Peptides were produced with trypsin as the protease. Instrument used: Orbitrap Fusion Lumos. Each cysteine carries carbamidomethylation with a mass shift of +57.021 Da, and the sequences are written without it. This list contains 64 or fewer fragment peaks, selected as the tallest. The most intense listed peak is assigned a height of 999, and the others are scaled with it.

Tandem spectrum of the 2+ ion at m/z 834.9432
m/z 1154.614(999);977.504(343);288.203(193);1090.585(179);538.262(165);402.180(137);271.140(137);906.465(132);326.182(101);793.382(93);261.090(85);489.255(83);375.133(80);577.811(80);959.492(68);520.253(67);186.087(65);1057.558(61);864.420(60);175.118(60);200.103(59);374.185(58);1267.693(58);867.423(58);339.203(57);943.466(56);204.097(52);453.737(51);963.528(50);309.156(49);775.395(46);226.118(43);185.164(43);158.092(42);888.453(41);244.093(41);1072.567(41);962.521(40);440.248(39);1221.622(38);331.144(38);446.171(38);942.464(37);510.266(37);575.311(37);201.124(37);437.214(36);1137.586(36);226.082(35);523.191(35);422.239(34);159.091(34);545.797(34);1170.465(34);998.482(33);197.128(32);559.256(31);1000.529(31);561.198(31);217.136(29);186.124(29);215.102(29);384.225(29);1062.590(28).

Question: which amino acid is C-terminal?
It is arginine (R).

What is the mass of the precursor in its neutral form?
Subtract 1.00728 from the m/z and multiply the result by 2: 1667.872 Da.

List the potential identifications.
GAAAMIPGPQTVATDIR (very strong)

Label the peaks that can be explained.
158.09 = y1-NH3, 175.12 = y1, 200.10 = b3, 201.12 = int. TV, 226.12 = int. PQ, 271.14 = b4, 288.20 = y2, 374.19 = a5, 402.18 = b5, 575.31 = y5, 577.81 = y11++, 1000.53 = y9, 1057.56 = y10, 1137.59 = y11-NH3, 1154.61 = y11, 1267.69 = y12

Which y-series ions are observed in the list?
y1, y2, y5, y9, y10, y11 and y12.

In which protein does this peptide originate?
Protein 4.1 (EPB41L1, A0A6J2FHG5), residues 1556 to 1572.

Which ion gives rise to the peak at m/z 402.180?
It is b5 at m/z 402.180: the first 5 residues (GAAAM), charge 1+.

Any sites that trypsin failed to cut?
Missed sites: 0.